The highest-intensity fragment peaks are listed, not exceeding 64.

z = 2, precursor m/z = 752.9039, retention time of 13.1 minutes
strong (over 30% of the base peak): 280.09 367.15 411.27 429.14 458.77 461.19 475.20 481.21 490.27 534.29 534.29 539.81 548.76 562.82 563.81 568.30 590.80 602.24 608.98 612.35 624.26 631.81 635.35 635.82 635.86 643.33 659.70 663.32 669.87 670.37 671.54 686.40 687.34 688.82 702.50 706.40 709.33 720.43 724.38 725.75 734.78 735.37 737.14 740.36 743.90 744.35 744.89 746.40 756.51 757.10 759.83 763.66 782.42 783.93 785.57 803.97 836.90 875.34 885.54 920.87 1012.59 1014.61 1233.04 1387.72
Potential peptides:
  TRQSLQKAVQQSM [60%]
Neutral mass: 1503.793 Da
Assignments: y6 at 663.32, b9 at 1012.59, y4-18 at 475.20, b12-17^2+ at 669.87, p-18^2+ at 743.90, b12-17^2+ iso1 at 670.37

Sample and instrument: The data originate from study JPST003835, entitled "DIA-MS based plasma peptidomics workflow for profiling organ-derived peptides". The sample comes from Mus musculus. Recorded for this sample: material: liver; extract: endogenous peptide extract. No protease digestion was performed before the peptides were measured. Measurements were performed with timsTOF HT as the instrument.